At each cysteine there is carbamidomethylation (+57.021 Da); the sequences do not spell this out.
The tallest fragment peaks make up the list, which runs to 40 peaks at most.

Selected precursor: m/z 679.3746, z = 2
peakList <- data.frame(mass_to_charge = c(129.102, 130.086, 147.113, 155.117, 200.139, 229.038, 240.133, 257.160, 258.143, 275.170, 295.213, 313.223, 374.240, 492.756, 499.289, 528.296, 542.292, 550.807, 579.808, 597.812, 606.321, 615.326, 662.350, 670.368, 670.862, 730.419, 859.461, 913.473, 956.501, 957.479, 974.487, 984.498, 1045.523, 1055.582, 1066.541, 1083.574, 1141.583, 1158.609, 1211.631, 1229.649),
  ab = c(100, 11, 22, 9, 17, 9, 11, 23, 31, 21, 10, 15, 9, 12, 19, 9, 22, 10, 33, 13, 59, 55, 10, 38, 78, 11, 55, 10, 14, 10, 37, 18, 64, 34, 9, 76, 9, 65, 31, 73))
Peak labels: 147.113 -> y1 +K | 275.170 -> y2 +Q | 374.240 -> y3 +V | 730.419 -> y6 +REA | 859.461 -> y7 +E | 974.487 -> y8 +D | 1045.523 -> y9 +A | 1158.609 -> y10 +L | 579.808 -> y10^2+ | 1229.649 -> y11 +A | 615.326 -> y11^2+ | 200.139 -> b2 +KA | 313.223 -> b3 +L | 499.289 -> b5 +AD | 913.473 -> b8 +ERE | 492.756 -> b9^2+ +A | 1083.574 -> b10 +V | 542.292 -> b10^2+ | 1211.631 -> b11 +Q | 606.321 -> b11^2+ | 129.102 -> y1-H2O | 130.086 -> y1-NH3 | 257.160 -> y2-H2O | 258.143 -> y2-NH3 | 1141.583 -> y10-NH3 | 295.213 -> b3-H2O | 1066.541 -> b10-NH3 | 597.812 -> b11-NH3^2+ | 1055.582 -> a10 | 670.368 -> precursor-H2O^2+ | 670.862 -> precursor-NH3^2+
Sequences that fit:
  KALADEREAVQK (confident, 99%)
PTMs: none
Calculated monoisotopic mass: 1356.7361 Da
Error: -1.1 ppm
Explained intensity: 91%
Bond coverage: 10 of 11
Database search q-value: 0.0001

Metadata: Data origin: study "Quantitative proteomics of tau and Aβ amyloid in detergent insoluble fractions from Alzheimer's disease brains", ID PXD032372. In terms of species, the sample is from Homo sapiens. Sample details: material: frontal cortex; clinical group: Alzheimer's disease. For digestion, Lys-N was used. Measured on Orbitrap Eclipse (HCD).